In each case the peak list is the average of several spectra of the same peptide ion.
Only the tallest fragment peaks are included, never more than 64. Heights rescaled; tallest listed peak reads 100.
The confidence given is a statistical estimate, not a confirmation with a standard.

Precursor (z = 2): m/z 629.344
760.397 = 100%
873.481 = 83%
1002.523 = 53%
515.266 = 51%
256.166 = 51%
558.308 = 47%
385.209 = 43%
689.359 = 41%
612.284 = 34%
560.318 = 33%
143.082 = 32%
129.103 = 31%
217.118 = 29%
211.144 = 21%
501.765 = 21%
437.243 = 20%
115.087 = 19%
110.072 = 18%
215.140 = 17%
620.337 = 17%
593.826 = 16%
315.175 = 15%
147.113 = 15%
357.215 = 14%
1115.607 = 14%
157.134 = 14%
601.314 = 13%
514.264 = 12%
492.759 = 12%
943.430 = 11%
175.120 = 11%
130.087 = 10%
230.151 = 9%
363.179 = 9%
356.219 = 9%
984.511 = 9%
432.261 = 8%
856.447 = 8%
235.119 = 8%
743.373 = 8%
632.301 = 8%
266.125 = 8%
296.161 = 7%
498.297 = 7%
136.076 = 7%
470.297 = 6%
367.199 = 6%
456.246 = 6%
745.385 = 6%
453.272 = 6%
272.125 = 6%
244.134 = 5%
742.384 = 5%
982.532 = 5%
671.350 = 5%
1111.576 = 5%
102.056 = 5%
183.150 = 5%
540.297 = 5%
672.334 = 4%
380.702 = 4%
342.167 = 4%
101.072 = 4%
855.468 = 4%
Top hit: AALELAEQREK
Confidence in the match: confident, 99%
Modifications: none; Backbone bonds with an ion: 10 of 10; Protein's organism: Escherichia coli; Order not fixed by the main ion series: none
Explained peaks:
760.397 = 100% <y6>
873.481 = 83% <y7>
1002.523 = 53% <y8>
515.266 = 51% <?>
256.166 = 51% <b3>
558.308 = 47% <y9++>
385.209 = 43% <b4>
689.359 = 41% <y5>
612.284 = 34% <?>
560.318 = 33% <y4>
143.082 = 32% <b2>
129.103 = 31% <y1-H2O>
217.118 = 29% <?>
211.144 = 21% <?>
501.765 = 21% <y8++>
437.243 = 20% <y7++>
115.087 = 19% <a2>
110.072 = 18% <?>
215.140 = 17% <?>
620.337 = 17% <parent-H2O++>
593.826 = 16% <y10++>
315.175 = 15% <?>
147.113 = 15% <y1>
357.215 = 14% <a4>
1115.607 = 14% <y9>
157.134 = 14% <?>
601.314 = 13% <?>
514.264 = 12% <?>
492.759 = 12% <y8-H2O++>
943.430 = 11% <?>
175.120 = 11% <?>
130.087 = 10% <y1-NH3>
230.151 = 9% <?>
363.179 = 9% <?>
356.219 = 9% <int LEL>
984.511 = 9% <y8-H2O>
432.261 = 8% <y3>
856.447 = 8% <y7-NH3>
235.119 = 8% <?>
743.373 = 8% <y6-NH3>
632.301 = 8% <?>
266.125 = 8% <?>
296.161 = 7% <?>
498.297 = 7% <b5>
136.076 = 7% <?>
470.297 = 6% <a5>
367.199 = 6% <b4-H2O>
456.246 = 6% <?>
745.385 = 6% <?>
453.272 = 6% <?>
272.125 = 6% <?>
244.134 = 5% <?>
742.384 = 5% <y6-H2O>
982.532 = 5% <b9>
671.350 = 5% <y5-H2O>
1111.576 = 5% <b10>
102.056 = 5% <E immonium>
183.150 = 5% <?>
540.297 = 5% <?>
672.334 = 4% <y5-NH3>
380.702 = 4% <y6++>
342.167 = 4% <?>
101.072 = 4% <Q immonium>
855.468 = 4% <y7-H2O>

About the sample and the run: Sample species: Escherichia coli. Note that fragmentation was by HCD.